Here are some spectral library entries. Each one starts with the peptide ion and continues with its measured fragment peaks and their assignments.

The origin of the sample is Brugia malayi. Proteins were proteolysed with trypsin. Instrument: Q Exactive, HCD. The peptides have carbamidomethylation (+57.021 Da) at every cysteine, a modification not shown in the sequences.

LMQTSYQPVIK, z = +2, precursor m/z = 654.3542
101.071 280 Imm-Q
102.055 51
104.053 164 Imm-M
110.071 87
120.080 107
124.112 124
129.102 190 y1-18
130.086 166 y1-17
136.075 471 Imm-Y
140.070 59
147.112 235 y1
149.074 55
169.133 999 internal PV-28
175.118 54
181.096 65
185.091 52
195.076 51
197.128 306 internal PV
212.102 88 internal QT-18
213.086 52
217.136 350 a2
223.107 96 internal SY-28
230.112 57 internal QT
245.130 114 b2
251.101 52 internal SY
260.105 83 internal MQ
260.195 192 y2
292.127 102 internal YQ
310.211 63 internal PVI
373.188 72 b3
456.316 426 y4
514.781 49
523.285 172 y9-18^2
567.346 51 y5-17
584.373 61 y5
747.436 101 y6
834.467 156 y7
935.515 282 y8
1046.552 60 y9-17
1063.574 143 y9
Estimated confidence: 0.99